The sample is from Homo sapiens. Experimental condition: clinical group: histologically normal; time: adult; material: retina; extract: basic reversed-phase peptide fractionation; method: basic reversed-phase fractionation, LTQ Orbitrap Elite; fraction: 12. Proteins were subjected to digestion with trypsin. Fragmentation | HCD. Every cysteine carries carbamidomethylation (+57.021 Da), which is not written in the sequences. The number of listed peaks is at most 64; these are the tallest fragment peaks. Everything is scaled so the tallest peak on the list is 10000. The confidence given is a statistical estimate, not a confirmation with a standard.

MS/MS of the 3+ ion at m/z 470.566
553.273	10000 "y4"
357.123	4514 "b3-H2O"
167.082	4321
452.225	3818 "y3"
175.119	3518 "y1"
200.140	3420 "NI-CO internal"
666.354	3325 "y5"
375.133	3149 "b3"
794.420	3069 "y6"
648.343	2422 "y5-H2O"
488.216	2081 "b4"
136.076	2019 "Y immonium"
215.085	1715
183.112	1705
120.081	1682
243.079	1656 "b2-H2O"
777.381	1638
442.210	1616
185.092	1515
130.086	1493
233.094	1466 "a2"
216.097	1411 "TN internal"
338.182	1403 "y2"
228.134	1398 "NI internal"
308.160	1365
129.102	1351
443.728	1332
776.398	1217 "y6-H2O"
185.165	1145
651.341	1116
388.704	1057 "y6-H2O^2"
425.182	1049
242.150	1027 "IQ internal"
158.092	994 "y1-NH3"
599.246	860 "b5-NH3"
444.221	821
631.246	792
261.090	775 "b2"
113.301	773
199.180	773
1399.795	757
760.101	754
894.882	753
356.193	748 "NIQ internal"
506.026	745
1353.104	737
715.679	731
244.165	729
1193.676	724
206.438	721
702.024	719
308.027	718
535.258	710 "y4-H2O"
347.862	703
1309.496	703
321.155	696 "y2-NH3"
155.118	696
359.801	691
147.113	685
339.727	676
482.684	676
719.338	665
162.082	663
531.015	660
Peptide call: EMNIQQLTNYR
Posterior probability: 99%
PTMs: none
Chemical formula: C59H96N18O20S
Calculated monoisotopic mass: 1408.6769 Da
Source protein: Calretinin (CALB2, P22676)
Taxon: Homo sapiens